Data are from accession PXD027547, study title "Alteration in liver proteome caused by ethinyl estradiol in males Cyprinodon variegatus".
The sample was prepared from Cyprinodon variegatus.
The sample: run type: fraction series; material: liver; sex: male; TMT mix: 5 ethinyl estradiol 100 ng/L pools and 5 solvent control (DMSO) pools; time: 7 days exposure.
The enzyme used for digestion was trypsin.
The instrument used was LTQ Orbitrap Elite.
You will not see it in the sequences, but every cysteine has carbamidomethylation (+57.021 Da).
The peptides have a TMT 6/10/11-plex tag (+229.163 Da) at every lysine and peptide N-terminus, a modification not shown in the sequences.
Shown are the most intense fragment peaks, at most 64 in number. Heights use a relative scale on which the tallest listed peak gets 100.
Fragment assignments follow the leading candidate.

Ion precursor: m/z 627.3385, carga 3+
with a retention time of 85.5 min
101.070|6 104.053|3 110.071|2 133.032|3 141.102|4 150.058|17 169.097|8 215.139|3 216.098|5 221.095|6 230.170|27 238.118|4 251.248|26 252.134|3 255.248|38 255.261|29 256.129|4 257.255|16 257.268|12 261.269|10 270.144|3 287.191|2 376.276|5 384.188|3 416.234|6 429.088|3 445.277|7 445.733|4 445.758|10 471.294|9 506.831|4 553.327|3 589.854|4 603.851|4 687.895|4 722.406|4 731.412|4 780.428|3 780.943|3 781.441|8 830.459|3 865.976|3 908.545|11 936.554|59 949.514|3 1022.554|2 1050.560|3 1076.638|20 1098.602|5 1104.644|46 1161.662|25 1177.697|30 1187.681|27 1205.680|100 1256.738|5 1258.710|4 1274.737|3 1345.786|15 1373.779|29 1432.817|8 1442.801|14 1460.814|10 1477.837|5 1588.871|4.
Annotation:
936.554 b4
1104.644 b6
1373.779 b9
230.170 tag ion
1187.681 b7-H2O
150.058 y1
1345.786 a9
1442.801 b10-H2O
1460.814 b10
169.097 int PA
1432.817 a10
101.070 Imm-Q
416.234 b2
221.095 y2
216.098 int SQ
141.102 int PA-CO
1588.871 b11
238.118 int PAS-H2O
256.129 int PAS
252.134 int PAT-H2O
830.459 b12^2
384.188 int PASQ
104.053 Imm-M
865.976 b13^2
270.144 int PAT
287.191 b1
Matches:
* GEYKPATPASQAAM (high)
Mods: only the fixed ones
Calculated mass: 1878.9915 Da
Share of listed intensity explained: 42%
Backbone bonds with an ion: 9 of 13
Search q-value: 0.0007
Neutral mass: 1878.994 Da
Order taken from the database: Y3-K4, P5-A6, T7-A9